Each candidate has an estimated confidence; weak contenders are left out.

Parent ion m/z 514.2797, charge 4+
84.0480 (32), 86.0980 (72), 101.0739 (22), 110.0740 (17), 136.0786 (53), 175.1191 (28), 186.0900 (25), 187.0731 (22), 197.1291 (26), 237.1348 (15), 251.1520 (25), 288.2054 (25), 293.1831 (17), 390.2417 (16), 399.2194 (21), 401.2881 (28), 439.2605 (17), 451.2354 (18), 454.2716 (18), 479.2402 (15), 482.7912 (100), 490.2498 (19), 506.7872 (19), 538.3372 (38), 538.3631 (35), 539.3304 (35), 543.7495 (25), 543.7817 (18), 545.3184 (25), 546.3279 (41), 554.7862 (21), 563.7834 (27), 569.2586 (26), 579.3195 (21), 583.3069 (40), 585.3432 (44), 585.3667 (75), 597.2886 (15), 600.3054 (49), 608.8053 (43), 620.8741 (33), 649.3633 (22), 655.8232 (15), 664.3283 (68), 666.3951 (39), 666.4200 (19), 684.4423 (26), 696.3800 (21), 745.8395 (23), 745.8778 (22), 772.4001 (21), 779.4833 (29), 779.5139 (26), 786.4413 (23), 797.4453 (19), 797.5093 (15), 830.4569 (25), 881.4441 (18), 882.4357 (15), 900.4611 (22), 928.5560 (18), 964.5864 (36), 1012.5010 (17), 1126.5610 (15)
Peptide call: IHFGQITSNQMLVPVIEK
Match confidence: 0.90
Mods: none | Formula: C93H152N24O26S | Calculated mass: 2053.1030 Da | Precursor mass error: -6.5 ppm | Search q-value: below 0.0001 | From protein: WD repeat-containing protein 3 (WDR3, Q9UNX4) | Protein positions: 862-879 | Organism: Homo sapiens | Precursor neutral mass: 2053.090 Da | Order taken from the database: I1-H2, F3-Q5, S8-Q10, P14-K18
Peaks accounted for:
84.0480 32 ?
86.0980 72 immonium L/I
101.0739 22 ?
110.0740 17 immonium H
136.0786 53 ?
175.1191 28 ?
186.0900 25 ?
187.0731 22 ?
197.1291 26 ?
237.1348 15 ?
251.1520 25 b2+
288.2054 25 ?
293.1831 17 y5++
390.2417 16 ?
399.2194 21 b7++
401.2881 28 ?
439.2605 17 ?
451.2354 18 ?
454.2716 18 ?
479.2402 15 ?
482.7912 100 ?
490.2498 19 ?
506.7872 19 ?
538.3372 38 ?
538.3631 35 ?
539.3304 35 ?
543.7495 25 ?
543.7817 18 ?
545.3184 25 ?
546.3279 41 ?
554.7862 21 b10-H2O++
563.7834 27 b10++
569.2586 26 ?
579.3195 21 ?
583.3069 40 b5+
585.3432 44 ?
585.3667 75 y5+
597.2886 15 ?
600.3054 49 ?
608.8053 43 ?
620.8741 33 ?
649.3633 22 ?
655.8232 15 ?
664.3283 68 ?
666.3951 39 ?
666.4200 19 y6-H2O+
684.4423 26 y6+
696.3800 21 b6+
745.8395 23 ?
745.8778 22 ?
772.4001 21 ?
779.4833 29 ?
779.5139 26 y7-H2O+
786.4413 23 ?
797.4453 19 b7+
797.5093 15 y7+
830.4569 25 ?
881.4441 18 ?
882.4357 15 ?
900.4611 22 ?
928.5560 18 y8+
964.5864 36 ?
1012.5010 17 ?
1126.5610 15 b10+

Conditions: Derived from Homo sapiens. Tryptic peptides from 4 µg cell lysate, injected onto 2 m monolithic silica C18 capillary column (100 µm i.d.), 8 h gradient at 500 nL/min, TripleTOF 5600. The sample: material: induced pluripotent stem cells; strain: 32R1-P32. Digested with trypsin. Measured on TripleTOF 5600.